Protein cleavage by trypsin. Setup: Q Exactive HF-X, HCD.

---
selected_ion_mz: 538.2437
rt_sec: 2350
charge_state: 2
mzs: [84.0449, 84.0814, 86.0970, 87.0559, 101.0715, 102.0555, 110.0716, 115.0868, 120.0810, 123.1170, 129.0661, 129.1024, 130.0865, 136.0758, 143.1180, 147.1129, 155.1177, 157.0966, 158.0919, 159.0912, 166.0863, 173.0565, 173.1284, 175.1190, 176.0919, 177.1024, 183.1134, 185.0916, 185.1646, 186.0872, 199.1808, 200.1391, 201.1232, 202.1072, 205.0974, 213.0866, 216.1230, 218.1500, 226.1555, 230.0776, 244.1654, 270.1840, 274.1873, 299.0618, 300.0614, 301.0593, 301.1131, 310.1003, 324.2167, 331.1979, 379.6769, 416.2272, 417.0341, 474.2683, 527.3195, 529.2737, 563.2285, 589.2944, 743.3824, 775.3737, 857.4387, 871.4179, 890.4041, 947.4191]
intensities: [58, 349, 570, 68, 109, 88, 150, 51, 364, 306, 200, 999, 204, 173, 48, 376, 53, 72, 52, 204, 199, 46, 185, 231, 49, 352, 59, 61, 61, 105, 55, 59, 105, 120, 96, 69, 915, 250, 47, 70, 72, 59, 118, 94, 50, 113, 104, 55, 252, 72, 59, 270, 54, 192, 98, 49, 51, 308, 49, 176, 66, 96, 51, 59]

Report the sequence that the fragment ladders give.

The precursor at m/z 538.2437, charge 2+, has a neutral mass of 1074.473 Da.

From a start of water plus a proton (19.018), the y ions read from the C-terminal end:
y1 175.1190: +156.1012 = R
y2 274.1873: +99.0683 = V
y4 474.2683: +200.0810 = a mass that would fit A + E
y5 589.2944: +115.0261 = D
y6 775.3737: +186.0793 = W
y7 890.4041: +115.0304 = D
y8 947.4191: +57.0150 = G
Intact peptide (MH+) less the final y ion: 128.06 = a mass that would fit Q, or A + G

b ladder (N-terminus first), start = proton (1.007):
b ion 129.0661: +128.0588 = a mass that would fit Q, or A + G
b ion 186.0872: +57.0211 = G
b ion 301.1131: +115.0259 = D

Partial sequence: [128.0588]GDWD[200.0810]VR.

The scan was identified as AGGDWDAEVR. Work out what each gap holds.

The gap of 128.0588 is AG, calculated 128.059.
The gap of 200.0810 is AE, calculated 200.080.
The peptide's calculated mass is 1074.473 Da.

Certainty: 0.99
Fragment annotation: {"immonium E-H2O": 84.0449, "a2": 101.0715, "immonium E": 102.0555, "b2": 129.0661, "a3": 158.0919, "immonium W": 159.0912, "y1": 175.1190, "b3": 186.0872, "y2": 274.1873, "b4": 301.1131, "y6-NH3++": 379.6769, "y4": 474.2683, "y5": 589.2944, "y6": 775.3737, "y7": 890.4041, "y8": 947.4191}